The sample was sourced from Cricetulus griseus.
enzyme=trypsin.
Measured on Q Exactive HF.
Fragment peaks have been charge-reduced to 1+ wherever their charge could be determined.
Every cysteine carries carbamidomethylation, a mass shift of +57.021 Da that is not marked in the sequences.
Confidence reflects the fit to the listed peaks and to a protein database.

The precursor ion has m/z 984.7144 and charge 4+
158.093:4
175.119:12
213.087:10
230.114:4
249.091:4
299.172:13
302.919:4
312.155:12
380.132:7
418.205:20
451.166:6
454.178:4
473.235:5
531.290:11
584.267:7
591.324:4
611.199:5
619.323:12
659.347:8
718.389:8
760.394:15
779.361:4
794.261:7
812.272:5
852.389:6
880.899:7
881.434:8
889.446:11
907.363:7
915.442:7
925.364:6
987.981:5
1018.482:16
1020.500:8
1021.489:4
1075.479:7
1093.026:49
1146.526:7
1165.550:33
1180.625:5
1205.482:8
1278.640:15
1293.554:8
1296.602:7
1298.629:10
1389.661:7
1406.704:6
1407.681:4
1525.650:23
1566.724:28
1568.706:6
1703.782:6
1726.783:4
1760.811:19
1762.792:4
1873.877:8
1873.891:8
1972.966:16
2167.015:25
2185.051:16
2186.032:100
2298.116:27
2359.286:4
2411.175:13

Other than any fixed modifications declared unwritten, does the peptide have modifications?
Yes. Reportable: oxidation on M2.

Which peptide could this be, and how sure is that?
- TM[Oxidation]MACGGSIQTSVNALIPDVLGHCQLFEETQIGGER 0.90
- TMM[Oxidation]ACGGSIQTSVNALIPDVLGHCQLFEETQIGGER 0.05
Localization is not certain.

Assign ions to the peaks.
* 158.093 = y1-NH3
* 175.119 = y1
* 213.087 = PD internal
* 230.114 = QT internal
* 249.091 = b2
* 299.172 = NAL internal
* 312.155 = PDV internal
* 380.132 = b3
* 418.205 = y4
* 451.166 = b4
* 531.290 = y5
* 611.199 = b5
* 619.323 = PDVLGH internal
* 659.347 = y6
* 760.394 = y7
* 794.261 = b8-H2O
* 812.272 = b8
* 852.389 = y14(2+)
* 880.899 = y15(2+)
* 889.446 = y8
* 907.363 = b9-H2O
* 925.364 = b9
* 1018.482 = y9
* 1093.026 = y19(2+)
* 1165.550 = y10
* 1278.640 = y11
* 1298.629 = y23(2+)
* 1389.661 = y12-NH3
* 1406.704 = y12
* 1525.650 = b15
* 1566.724 = y13
* 1703.782 = y14
* 1760.811 = y15
* 1873.891 = y16
* 1972.966 = y17
* 2167.015 = y19-H2O
* 2185.051 = y19
* 2298.116 = y20
* 2411.175 = y21

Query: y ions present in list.
y1, y4, y5, y6, y7, y8, y9, y10, y11, y12, y13, y14, y15, y16, y17, y19, y20, y21 and y23.

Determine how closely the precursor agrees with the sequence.
m/z (calc) = 984.7153; error = -0.9 ppm.

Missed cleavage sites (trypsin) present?
Missed sites: 0.

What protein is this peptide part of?
T-complex protein 1 subunit eta (Cct7, A0A8C2LPX1), residues 322 to 357; number of other genes with the same peptide: 1.